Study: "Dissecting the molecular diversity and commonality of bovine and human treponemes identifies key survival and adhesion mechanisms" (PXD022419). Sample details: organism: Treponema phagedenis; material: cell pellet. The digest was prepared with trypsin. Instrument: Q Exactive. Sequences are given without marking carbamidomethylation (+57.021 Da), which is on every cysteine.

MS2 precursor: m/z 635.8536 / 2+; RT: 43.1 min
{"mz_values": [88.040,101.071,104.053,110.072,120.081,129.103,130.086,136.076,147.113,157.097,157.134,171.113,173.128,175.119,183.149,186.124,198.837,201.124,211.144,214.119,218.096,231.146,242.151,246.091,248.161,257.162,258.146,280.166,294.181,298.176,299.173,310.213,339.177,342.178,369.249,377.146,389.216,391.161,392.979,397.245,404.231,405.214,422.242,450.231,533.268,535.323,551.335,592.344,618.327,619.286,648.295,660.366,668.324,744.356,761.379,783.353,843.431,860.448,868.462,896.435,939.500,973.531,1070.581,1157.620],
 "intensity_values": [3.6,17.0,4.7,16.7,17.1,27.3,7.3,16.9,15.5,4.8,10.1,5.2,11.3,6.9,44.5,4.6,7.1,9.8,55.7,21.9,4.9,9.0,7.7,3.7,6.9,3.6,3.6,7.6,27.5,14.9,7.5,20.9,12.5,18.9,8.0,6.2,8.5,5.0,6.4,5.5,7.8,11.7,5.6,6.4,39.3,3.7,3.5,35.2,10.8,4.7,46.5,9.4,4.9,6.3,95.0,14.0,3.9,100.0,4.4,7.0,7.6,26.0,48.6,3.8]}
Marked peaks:
- imm. D, 88.040
- imm. Q, 101.071
- y1-H2O, 129.103
- y1-NH3, 130.086
- y1, 147.113
- a2, 173.128
- internal PL-CO, 183.149
- b2, 201.124
- internal PL, 211.144
- y2-H2O, 257.162
- y2-NH3, 258.146
- b3-H2O, 280.166
- b3, 298.176
- internal PLV, 310.213
- y3, 389.216
- internal SPLV, 397.245
- y5, 533.268
- y6, 648.295
- y7-NH3, 744.356
- y7, 761.379
- y8, 860.448
- y9, 973.531
- y10, 1070.581
- y11, 1157.620
Leading candidate: ISPLVLDGSNQK
How sure: high, 99%
Close rivals: none found
Chemical formula: C55H95N15O19
Error: -0.2 ppm
Cleavages seen: 9 of 11